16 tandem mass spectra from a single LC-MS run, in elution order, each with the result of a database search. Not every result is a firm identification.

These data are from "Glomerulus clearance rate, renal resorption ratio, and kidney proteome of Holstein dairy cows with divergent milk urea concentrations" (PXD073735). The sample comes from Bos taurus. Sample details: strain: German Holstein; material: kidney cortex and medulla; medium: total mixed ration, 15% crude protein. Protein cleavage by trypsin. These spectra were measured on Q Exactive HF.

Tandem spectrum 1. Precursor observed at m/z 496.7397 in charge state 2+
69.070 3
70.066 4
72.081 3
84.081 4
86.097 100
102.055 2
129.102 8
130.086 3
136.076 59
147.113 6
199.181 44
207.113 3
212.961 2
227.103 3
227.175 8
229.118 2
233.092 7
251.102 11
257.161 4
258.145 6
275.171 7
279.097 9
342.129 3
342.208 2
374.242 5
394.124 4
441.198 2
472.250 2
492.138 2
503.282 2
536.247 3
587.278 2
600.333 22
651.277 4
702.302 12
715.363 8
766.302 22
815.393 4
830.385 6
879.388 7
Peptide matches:
1. ILDDNM[+15.9949]QK [99%]
Precursor neutral mass: 991.465 Da; Specificity: one end was not made by the enzyme
Assigned peaks:
immonium K-NH3: 84.081
immonium L/I: 86.097
y1-H2O: 129.102
y1-NH3: 130.086
y1: 147.113
a2: 199.181
b2: 227.175
internal LD: 229.118
y2-H2O: 257.161
y2-NH3: 258.145
y2: 275.171
y4-CH4SO: 472.250
internal DDNM[+15.9949]: 492.138
y4: 536.247
y5-CH4SO: 587.278
y5: 651.277
y6-CH4SO: 702.302
y6: 766.302
y7-CH4SO: 815.393
y7: 879.388

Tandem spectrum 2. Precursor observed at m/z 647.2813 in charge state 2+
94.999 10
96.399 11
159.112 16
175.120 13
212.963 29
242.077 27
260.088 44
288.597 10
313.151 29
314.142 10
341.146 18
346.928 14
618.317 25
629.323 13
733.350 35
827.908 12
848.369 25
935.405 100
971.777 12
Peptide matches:
1. GDSVSDN[+0.9840]GSEGLR [98%]
Precursor neutral mass: 1292.548 Da
Assigned peaks:
y1: 175.120
b3-H2O: 242.077
b3: 260.088
b4-H2O: 341.146
y6: 618.317
y7: 733.350
y8: 848.369
y9: 935.405

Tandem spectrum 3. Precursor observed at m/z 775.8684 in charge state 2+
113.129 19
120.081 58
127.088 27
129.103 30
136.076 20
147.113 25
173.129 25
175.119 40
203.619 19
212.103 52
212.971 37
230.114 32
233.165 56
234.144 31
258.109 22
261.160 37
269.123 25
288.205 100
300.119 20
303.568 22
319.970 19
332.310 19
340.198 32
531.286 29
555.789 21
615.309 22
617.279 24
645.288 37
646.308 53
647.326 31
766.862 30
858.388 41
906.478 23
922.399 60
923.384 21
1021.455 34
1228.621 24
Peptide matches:
1. FLGPNVM[+15.9949]EDQDLR as its M+1 isotope [98%]
Precursor neutral mass: 1549.722 Da (M+1 peak)
Assigned peaks:
immonium F: 120.081
y1: 175.119
internal PN: 212.103
a2: 233.165
b2: 261.160
internal GPN: 269.123
y2: 288.205
y4: 531.286
y11²⁺: 645.288
y5: 646.308
precursor-NH3²⁺: 766.862
y7-CH4SO: 858.388
y7: 922.399
y8: 1021.455

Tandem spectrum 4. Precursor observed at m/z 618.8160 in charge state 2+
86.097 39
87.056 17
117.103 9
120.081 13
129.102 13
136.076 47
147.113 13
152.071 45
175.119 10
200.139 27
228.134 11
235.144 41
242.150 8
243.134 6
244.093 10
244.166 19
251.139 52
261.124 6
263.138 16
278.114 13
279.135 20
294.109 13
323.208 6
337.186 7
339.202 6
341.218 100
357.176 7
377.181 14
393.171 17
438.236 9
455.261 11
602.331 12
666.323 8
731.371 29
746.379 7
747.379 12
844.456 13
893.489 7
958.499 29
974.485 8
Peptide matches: unidentified
Precursor neutral mass: 1235.617 Da

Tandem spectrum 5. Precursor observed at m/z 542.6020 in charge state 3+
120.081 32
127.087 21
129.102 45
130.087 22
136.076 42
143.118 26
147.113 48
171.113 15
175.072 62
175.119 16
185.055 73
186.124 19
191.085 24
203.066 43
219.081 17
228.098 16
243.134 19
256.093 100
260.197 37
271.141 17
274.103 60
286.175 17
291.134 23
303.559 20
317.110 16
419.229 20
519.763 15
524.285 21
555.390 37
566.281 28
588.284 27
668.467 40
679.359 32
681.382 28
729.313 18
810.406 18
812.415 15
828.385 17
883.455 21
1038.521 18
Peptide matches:
1. M[+15.9949]AGVNVPLVAMHHAY [80%]
2. something else [20%]
Precursor neutral mass: 1624.784 Da
Assigned peaks:
immonium Y: 136.076
a2: 191.085
b2: 219.081
y9²⁺: 519.763
b6-CH4SO: 524.285
b6: 588.284
y6: 729.313
y7: 828.385
y9: 1038.521

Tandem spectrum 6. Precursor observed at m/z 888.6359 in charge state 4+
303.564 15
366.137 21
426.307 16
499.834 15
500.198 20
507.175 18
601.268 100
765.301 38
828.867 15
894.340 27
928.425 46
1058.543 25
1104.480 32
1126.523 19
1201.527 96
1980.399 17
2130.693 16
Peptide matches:
1. LGLGIDEDDPTADDSSAAVTEEM[+15.9949]PPLEGDDDTSR as its M+2 isotope [60%]
2. something else [40%]
Precursor neutral mass: 3550.514 Da (M+2 peak)
Assigned peaks:
internal PTADD: 500.198
internal TEEM[+15.9949]: 507.175
y11²⁺: 601.268
y7: 765.301
y8: 894.340
b9: 928.425
y10: 1104.480
b11: 1126.523
y11: 1201.527

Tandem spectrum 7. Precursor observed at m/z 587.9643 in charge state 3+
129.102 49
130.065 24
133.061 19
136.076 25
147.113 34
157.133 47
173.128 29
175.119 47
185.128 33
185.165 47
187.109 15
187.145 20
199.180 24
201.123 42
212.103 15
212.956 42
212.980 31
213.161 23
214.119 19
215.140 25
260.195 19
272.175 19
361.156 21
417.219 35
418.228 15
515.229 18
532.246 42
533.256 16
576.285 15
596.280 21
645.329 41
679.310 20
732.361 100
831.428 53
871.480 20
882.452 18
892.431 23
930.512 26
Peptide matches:
1. VLEDSWTVVSLDNQR as its M+1 isotope [99%]
Precursor neutral mass: 1760.871 Da (M+1 peak)
Assigned peaks:
y1: 175.119
a2: 185.165
b2: 213.161
y3: 417.219
y4: 532.246
y5: 645.329
y6: 732.361
y7: 831.428

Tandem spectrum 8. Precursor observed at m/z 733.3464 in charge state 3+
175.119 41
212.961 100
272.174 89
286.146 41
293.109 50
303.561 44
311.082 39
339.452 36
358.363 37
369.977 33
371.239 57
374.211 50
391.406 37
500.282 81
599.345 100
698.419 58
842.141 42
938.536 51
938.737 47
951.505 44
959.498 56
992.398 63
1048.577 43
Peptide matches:
1. ARNDEYENVFNM[+15.9949]VVEVPR as its M+1 isotope [80%]
2. something else [20%]
Precursor neutral mass: 2197.017 Da (M+1 peak)
Assigned peaks:
y1: 175.119
y2: 272.174
y3: 371.239
y4: 500.282
y5: 599.345
y6: 698.419
y8: 959.498
b8: 992.398

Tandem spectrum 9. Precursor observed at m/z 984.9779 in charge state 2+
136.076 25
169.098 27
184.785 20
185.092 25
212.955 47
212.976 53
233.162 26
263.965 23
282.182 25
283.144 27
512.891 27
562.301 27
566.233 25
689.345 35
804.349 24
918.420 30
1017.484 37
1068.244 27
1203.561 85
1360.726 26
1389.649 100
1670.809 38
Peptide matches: no reliable match
Precursor neutral mass: 1967.941 Da

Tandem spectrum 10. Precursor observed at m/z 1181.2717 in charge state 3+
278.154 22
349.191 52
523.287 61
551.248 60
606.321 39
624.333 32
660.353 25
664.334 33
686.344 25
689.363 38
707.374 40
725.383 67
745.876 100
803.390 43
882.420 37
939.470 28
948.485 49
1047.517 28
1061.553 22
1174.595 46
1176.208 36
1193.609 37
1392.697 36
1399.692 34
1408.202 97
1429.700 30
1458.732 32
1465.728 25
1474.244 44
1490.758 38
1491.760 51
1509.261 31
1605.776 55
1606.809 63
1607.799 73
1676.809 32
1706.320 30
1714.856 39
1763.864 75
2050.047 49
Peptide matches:
1. VEQGGERWSKPHVATLSLHSLFELRTC[+71.0371]MEK as its M+2 isotope [50%]
2. something else [50%]
Precursor neutral mass: 3540.793 Da (M+2 peak)
Assigned peaks:
b13²⁺: 745.876
y15²⁺: 939.470
precursor-H2O³⁺: 1174.595
y23²⁺: 1392.697
b13: 1490.758
b13 iso1: 1491.760
y17: 2050.047

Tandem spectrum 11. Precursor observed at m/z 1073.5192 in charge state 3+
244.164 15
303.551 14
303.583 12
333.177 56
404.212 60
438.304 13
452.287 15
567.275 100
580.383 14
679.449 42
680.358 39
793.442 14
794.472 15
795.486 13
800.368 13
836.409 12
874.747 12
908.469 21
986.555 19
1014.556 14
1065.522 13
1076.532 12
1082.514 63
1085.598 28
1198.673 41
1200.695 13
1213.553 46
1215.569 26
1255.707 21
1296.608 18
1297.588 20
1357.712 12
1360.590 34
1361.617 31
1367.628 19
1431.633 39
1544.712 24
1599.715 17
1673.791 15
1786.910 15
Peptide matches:
1. KPVIAAVN[+0.9840]GYALGGGC[+71.0371]ELAM[+15.9949]MC[+71.0371]DIIYAGEK as its M+2 isotope [90%]
Precursor neutral mass: 3217.536 Da (M+2 peak)
Assigned peaks:
y3: 333.177
y4: 404.212
b4: 438.304
internal PVIAA: 452.287
y5: 567.275
b6: 580.383
b7: 679.449
y6: 680.358
y7: 793.442
b8: 794.472
y8: 908.469
b10: 1014.556
y9: 1082.514
b11: 1085.598
b12: 1198.673
y10: 1213.553
b13: 1255.707
y11: 1360.590
y12-CH4SO: 1367.628
y12: 1431.633
y13: 1544.712

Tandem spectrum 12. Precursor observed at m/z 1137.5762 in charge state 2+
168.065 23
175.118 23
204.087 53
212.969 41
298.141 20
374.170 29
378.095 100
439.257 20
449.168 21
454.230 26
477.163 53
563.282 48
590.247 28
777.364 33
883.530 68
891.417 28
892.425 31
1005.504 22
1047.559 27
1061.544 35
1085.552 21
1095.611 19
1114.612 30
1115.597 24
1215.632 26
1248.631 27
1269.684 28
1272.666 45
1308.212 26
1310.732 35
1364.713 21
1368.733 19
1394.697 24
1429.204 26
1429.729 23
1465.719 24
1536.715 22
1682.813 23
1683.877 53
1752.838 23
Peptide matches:
1. DDM[+15.9949]VLPFEPVPVIEIPDFGK as its M+1 isotope [90%]
Precursor neutral mass: 2273.138 Da (M+1 peak)
Assigned peaks:
internal PFE: 374.170
b3: 378.095
a4: 449.168
b4: 477.163
y5: 563.282
b5: 590.247
y10: 1114.612
y12: 1310.732

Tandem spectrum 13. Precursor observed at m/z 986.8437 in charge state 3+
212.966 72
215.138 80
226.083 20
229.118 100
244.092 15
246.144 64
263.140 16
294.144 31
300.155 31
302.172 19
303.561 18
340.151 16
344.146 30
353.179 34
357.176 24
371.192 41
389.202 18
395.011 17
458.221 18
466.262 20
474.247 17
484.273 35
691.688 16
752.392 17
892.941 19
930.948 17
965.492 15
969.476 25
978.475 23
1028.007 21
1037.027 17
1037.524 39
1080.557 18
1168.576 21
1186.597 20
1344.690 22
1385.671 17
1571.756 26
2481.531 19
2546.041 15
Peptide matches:
1. TLSSISTSTDAASVVHSTDLVVEAIVENL [90%]
Precursor neutral mass: 2957.509 Da; Specificity: one end was not made by the enzyme
Assigned peaks:
b2: 215.138
internal EN-H2O: 226.083
y2-NH3: 229.118
internal EN: 244.092
y2: 246.144
internal VEA: 300.155
b3: 302.172
y3-H2O: 357.176
b4-H2O: 371.192
b4: 389.202
y4: 474.247
b5-H2O: 484.273
b19²⁺: 930.948
b20-H2O²⁺: 978.475
b21-H2O²⁺: 1028.007
b21²⁺: 1037.027
b21²⁺ iso1: 1037.524
b24²⁺: 1186.597

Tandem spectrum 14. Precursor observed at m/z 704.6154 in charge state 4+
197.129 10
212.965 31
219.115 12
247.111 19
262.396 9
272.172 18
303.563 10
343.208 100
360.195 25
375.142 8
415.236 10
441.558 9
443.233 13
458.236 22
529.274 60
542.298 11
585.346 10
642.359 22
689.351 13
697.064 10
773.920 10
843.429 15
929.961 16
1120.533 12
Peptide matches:
1. M[+15.9949]VLTVEPGIYFIDHLLDEALADPAR as its M+1 isotope [90%]
Precursor neutral mass: 2814.432 Da (M+1 peak)
Assigned peaks:
a2: 219.115
b2: 247.111
y3: 343.208
b3: 360.195
b4-H2O: 443.233
y4: 458.236
y5: 529.274
b5-H2O: 542.298
y6: 642.359
b6: 689.351
b8: 843.429
y16²⁺: 929.961

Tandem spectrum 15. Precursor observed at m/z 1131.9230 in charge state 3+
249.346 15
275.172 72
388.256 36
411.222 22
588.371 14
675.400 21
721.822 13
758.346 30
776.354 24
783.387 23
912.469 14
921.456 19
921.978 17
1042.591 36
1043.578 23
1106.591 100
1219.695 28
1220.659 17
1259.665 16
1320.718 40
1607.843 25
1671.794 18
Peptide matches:
1. EKGFDQAPVVDESGVILGMVTLGNM[+15.9949]LSSLLAGK as its M+2 isotope [90%]
Precursor neutral mass: 3392.747 Da (M+2 peak)
Assigned peaks:
y3: 275.172
y4: 388.256
internal PVVD: 411.222
y6: 588.371
y7: 675.400
b14-NH3²⁺: 721.822
b7-H2O: 758.346
b7: 776.354
b18-H2O²⁺: 912.469
b18²⁺: 921.456
y11-CH4SO: 1042.591
y11: 1106.591
y12: 1219.695
y13: 1320.718
y16: 1607.843
b16: 1671.794

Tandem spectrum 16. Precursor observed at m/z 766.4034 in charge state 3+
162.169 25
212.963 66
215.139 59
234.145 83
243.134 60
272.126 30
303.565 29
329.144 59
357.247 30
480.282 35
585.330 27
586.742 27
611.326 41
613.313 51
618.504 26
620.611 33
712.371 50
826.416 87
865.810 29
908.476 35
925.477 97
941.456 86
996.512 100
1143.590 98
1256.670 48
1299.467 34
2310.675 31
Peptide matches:
1. LEAEAVVNDVLFAVNTMFVSK as its M+1 isotope [99%]
Precursor neutral mass: 2296.188 Da (M+1 peak)
Assigned peaks:
a2: 215.139
y2: 234.145
b2: 243.134
internal AEA: 272.126
internal VND: 329.144
y4: 480.282
y5: 611.326
b6: 613.313
y6: 712.371
b8: 826.416
y8: 925.477
b9: 941.456
y9: 996.512
y10: 1143.590
y11: 1256.670